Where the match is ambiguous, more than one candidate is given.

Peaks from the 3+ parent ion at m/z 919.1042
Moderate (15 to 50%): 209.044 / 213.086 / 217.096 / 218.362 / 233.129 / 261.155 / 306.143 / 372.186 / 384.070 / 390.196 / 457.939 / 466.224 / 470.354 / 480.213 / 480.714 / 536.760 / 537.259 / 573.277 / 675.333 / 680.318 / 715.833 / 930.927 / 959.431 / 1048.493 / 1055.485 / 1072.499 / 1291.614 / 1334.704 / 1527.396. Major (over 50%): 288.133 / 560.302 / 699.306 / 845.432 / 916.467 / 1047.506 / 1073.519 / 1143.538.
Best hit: FPDPGANPYLAFSAM[Oxidation]LMAGLDGIENK (prob. 90%)
Modifications: oxidation on M15; Calculated monoisotopic mass: 2754.3033 Da; Intensity explained: 57%; Bonds covered: 11 of 25; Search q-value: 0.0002; Protein: Glutamine synthetase (glnA, A0A0K2G9R8); Position in protein: 360-385; Taxon: Nitrospira moscoviensis; Measured neutral mass: 2754.291 Da
Identified fragments: 1143.538 b11, 916.467 y9, 560.302 y5, 288.133 internal-AFS-H2O, 845.432 y8, 699.306 b7, 1047.506 y10, 1072.499 b10, 261.155 y2, 372.186 y3-H2O, 959.431 b9, 675.333 y6, 390.196 y3, 1055.485 b10-NH3, 213.086 internal-PD, 306.143 internal-AFS

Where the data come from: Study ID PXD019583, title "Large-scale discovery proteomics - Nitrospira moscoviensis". Source species: Nitrospira moscoviensis. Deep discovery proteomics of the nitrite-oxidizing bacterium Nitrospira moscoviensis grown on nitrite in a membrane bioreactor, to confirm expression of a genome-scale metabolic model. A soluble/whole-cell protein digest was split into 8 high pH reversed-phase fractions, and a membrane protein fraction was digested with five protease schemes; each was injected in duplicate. Proteins were digested with trypsin. Tandem mass spectra were obtained on Q Exactive.